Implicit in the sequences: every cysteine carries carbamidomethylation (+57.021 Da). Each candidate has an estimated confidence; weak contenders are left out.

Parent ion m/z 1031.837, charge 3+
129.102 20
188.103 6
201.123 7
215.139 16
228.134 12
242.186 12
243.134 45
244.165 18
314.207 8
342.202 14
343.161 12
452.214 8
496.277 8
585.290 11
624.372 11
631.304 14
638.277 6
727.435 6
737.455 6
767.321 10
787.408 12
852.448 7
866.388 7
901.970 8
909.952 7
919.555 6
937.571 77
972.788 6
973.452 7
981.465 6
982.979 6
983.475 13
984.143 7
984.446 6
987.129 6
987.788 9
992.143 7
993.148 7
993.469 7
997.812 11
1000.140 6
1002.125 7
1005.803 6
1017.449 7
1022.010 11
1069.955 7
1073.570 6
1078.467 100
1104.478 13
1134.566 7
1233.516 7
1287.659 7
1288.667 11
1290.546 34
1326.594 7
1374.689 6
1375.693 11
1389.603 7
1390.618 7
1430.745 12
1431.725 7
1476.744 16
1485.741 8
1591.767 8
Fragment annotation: y1-H2O at 129.10 | b2 at 201.12 | y2 at 244.17 | b3 at 314.21 | internal PPQE at 452.21 | internal PSTPI at 496.28 | internal PPQEGE at 638.28 | b7 at 727.44 | b16²⁺ at 852.45 | b9-H2O at 919.56 | b9 at 937.57 | y9 at 1017.45 | y20-NH3²⁺ at 1069.96 | y20²⁺ at 1078.47 | y10 at 1104.48 | y11 at 1233.52 | y12 at 1290.55 | y13 at 1389.60 | y13 isotope at 1390.62
Best match: SILKPSTPIPPQEGEEVGESSEEQDNAPK at M+1, probability 90%
Elemental formula: C131H210N34O52
Theoretical neutral mass: 3091.4833 Da
Intensity explained: 45%
Cleavages seen: 10 of 28
Order not fixed by the main ion series: S1-I2, K4-T7, P8-I9, P10-E16, S21-A27, P28-K29

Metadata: This sample is of Homo sapiens origin. Conditions of this sample: material: cells; strain: 143B.TK- and its rho0 derivative (mixed); method: SILAC labelling, Q Exactive; silac mix: rho0 cells versus parental 143B.TK- cells. Peptides were generated by digestion with trypsin. Fragmentation was carried out by HCD.